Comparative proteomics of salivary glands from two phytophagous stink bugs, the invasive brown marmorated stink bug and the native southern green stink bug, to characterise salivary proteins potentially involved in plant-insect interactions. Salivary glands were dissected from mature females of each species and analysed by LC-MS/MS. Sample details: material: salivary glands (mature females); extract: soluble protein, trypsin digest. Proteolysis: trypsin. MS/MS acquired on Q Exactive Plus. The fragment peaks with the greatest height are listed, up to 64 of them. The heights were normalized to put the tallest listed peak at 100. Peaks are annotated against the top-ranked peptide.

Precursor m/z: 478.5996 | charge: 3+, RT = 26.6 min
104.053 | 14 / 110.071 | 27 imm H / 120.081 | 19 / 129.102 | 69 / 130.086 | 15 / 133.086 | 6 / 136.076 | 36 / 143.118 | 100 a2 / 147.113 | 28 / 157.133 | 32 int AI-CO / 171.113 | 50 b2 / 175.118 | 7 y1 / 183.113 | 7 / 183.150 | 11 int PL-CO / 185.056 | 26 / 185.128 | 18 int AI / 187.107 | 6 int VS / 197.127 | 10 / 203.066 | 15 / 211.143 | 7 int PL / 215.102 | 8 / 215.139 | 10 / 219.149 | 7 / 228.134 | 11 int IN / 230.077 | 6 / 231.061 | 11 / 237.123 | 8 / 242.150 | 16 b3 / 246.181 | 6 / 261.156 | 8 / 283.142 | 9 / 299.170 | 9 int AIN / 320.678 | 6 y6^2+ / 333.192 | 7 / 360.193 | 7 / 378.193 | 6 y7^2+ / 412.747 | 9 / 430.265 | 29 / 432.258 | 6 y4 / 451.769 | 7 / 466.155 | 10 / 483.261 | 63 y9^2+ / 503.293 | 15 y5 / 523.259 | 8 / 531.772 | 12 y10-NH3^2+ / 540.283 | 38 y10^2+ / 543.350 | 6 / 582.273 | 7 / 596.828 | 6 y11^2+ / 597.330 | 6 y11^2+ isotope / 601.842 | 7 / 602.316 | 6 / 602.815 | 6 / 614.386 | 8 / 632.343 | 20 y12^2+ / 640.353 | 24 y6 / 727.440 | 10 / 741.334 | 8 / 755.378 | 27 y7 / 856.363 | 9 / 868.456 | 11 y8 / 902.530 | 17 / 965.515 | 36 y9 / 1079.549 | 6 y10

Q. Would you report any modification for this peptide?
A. No modifications to list.

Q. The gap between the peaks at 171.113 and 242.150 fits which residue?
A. They sit 71.037 apart, and that matches alanine (A) (residue mass 71.037).

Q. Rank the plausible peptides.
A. AVAINPLDHAAVSR
Reliability: 0.99
Competing matches: none close

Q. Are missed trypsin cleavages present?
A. Missed cleavages: none.

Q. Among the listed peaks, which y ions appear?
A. y1, y4, y5, y6, y7, y8, y9, y10, y11 and y12.